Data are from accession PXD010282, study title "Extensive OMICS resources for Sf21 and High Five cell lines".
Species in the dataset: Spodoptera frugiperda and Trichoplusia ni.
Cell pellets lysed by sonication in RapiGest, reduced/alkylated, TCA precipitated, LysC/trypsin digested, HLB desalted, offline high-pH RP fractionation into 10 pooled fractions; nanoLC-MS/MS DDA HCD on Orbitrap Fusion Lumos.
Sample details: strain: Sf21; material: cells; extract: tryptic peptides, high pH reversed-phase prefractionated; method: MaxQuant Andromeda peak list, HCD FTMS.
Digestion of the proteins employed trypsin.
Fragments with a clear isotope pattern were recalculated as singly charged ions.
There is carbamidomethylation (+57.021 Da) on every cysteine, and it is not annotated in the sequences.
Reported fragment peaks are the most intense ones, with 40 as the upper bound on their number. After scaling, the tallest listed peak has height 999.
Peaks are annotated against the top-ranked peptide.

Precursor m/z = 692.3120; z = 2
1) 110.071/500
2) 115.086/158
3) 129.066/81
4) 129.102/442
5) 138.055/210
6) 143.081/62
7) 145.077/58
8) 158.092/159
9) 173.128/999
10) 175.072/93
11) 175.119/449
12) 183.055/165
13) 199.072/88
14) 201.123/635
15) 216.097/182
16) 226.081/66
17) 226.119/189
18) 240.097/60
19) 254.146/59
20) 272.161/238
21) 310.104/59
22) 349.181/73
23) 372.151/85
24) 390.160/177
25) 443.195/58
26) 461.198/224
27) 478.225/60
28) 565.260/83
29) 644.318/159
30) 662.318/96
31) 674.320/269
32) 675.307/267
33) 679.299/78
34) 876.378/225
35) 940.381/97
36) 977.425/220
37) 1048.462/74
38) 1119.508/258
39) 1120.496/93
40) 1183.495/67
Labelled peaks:
175.119: y1
349.181: y3
478.225: y4
565.260: y5
679.299: y6
940.381: y8
1183.495: y11
201.123: b2
272.161: b3
158.092: y1-NH3
461.198: y4-NH3
876.378: y8-CH4SO
977.425: y9-CH4SO
1048.462: y10-CH4SO
1119.508: y11-CH4SO
254.146: b3-H2O
173.128: a2
115.086: int AA-CO
143.081: int AA
175.072: int SS
216.097: int TN
What it could be:
  TVAATNM[+15.9949]NSESSR - 0.99
Modified residues: oxidation on M7 | Formula: C52H90N18O24S | Calculated monoisotopic mass: 1382.6096 Da | Share of listed intensity explained: 59% | Bonds covered: 8 of 12 | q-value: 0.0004 | Precursor neutral mass: 1382.609 Da | Stretches of unproven order: T1-V2, A4-T5, N6-M7